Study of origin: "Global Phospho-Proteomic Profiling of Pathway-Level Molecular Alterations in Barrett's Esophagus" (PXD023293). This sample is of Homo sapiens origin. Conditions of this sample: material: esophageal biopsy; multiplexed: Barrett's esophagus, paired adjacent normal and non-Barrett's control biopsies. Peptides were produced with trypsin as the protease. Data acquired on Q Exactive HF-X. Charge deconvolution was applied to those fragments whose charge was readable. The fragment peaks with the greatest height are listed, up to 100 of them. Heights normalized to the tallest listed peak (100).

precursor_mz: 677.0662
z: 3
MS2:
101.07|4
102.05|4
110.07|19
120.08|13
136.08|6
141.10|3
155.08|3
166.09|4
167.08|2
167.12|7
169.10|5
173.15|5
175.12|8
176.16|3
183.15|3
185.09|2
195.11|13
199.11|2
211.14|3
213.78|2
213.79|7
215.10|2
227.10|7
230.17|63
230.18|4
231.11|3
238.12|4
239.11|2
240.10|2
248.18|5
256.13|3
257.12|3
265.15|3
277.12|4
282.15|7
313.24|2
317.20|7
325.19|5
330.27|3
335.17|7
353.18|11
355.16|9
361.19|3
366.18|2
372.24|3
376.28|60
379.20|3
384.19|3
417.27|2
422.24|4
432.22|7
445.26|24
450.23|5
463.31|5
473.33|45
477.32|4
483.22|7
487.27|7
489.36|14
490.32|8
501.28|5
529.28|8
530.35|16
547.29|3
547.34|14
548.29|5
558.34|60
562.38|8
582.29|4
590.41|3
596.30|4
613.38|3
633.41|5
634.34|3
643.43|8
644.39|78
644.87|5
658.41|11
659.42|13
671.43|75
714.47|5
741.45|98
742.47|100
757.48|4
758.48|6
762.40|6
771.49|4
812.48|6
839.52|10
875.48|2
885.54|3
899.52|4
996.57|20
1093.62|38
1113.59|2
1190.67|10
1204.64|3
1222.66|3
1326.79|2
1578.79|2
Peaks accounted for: Q immonium = 101.07; int. AP-CO = 141.10; int. PG = 155.08; int. PS-H2O = 167.08; int. PP-CO = 167.12; int. AP = 169.10; int. PS = 185.09; int. PP = 195.11; tag ion = 230.17; int. PSA-H2O = 238.12; int. PSA = 256.13; int. PPS = 282.15; b1 = 317.20; int. PPSA = 353.18; int. PPGN = 366.18; y1 = 376.28; int. PPPS = 379.20; a2 = 417.27; b2 = 445.26; int. PPPSA = 450.23; y2 = 490.32; a3 = 530.35; int. PPPPSA = 547.29; y3 = 547.34; b3 = 558.34; a4 = 643.43; y4 = 644.39; b4 = 671.43; a5 = 714.47; y5 = 741.45; b5 = 742.47; y6 = 812.48; b6 = 839.52; y7 = 899.52; y8 = 996.57; y9 = 1093.62; y10 = 1190.67
Assignment: (tmt)-SQLLAPPPPSAPPGNK(tmt)
Reliability: confident, 99%
Modified residues: a TMT 6/10/11-plex tag on the N-terminus and a TMT 6/10/11-plex tag on K16
Formula: C87[13C]8H155N21[15N]2O25
Calculated mass: 2028.1774 Da
Backbone bonds with an ion: 15 of 15
Neutral mass: 2028.177 Da
Order not fixed by the main ion series: none